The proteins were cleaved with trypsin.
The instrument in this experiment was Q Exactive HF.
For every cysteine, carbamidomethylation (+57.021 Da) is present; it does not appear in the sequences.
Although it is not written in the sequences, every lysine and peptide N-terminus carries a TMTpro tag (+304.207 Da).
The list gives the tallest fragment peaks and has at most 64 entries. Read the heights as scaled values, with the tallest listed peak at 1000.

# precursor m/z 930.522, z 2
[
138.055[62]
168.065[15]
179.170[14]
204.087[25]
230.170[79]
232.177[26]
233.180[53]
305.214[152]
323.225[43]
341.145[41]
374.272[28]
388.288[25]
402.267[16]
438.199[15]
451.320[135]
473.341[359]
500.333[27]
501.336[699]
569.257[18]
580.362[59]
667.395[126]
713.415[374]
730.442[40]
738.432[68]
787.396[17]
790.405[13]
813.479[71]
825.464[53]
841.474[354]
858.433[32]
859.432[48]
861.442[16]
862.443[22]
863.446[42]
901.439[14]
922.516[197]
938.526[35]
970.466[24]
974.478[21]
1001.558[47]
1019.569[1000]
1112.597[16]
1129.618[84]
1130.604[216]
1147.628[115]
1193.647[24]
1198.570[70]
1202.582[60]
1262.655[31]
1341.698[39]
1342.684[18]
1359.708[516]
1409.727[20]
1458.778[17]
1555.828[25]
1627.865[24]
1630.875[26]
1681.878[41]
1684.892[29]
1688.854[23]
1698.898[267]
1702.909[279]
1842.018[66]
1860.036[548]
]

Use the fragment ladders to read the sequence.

Converting the precursor at m/z 930.522 (2+) to neutral mass gives 1859.029 Da.

In the y series, reading runs from the C-terminus and begins at water plus a proton (19.018):
y1 451.320: +432.302 = K(+304.21)
y2 580.362: +129.042 = E
y3 667.395: +87.033 = S
y4 738.432: +71.037 = A
y5 825.464: +87.032 = S
y6 922.516: +97.052 = P
y7 1019.569: +97.053 = P
y8 1147.628: +128.059 = Q
y9 1262.655: +115.027 = D
y10 1359.708: +97.053 = P
y11 1458.778: +99.070 = V
Whole peptide (MH+) minus the last y ion: 401.26 = P with the terminal +304.21

b series read N-terminus first; origin at a proton (1.007):
b1 402.267: +401.260 = P with the terminal +304.21
b2 501.336: +99.069 = V
b4 713.415: +212.079 = a gap that may be D + P (this step gives no order)
b5 841.474: +128.059 = Q
b6 938.526: +97.052 = P
b 1193.647: +255.121 = an open gap
b 1409.727: +216.080 = a gap that may be D + T, or E + S (this step gives no order)
MH+ - H2O - last b ion: 432.30 = K(+304.21)

Calculated mass 1859.029 Da; matched peptide PVPDQPPSASEK.

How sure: high, 99%
Explained peaks: 451.32 [y1] | 580.36 [y2] | 667.40 [y3] | 738.43 [y4] | 825.46 [y5] | 922.52 [y6] | 1019.57 [y7] | 1147.63 [y8] | 1262.66 [y9] | 1359.71 [y10] | 1458.78 [y11] | 402.27 [b1] | 501.34 [b2] | 713.42 [b4] | 841.47 [b5] | 938.53 [b6] | 1193.65 [b9] | 1409.73 [b11] | 1001.56 [y7-H2O] | 1129.62 [y8-H2O] | 1130.60 [y8-NH3] | 1341.70 [y10-H2O] | 1342.68 [y10-NH3] | 374.27 [a1] | 473.34 [a2] | 813.48 [a5] | 1860.04 [p] | 341.15 [internal PDQ] | 438.20 [internal PDQP] | 569.26 [internal PPSASE] | 305.21 [tag ion]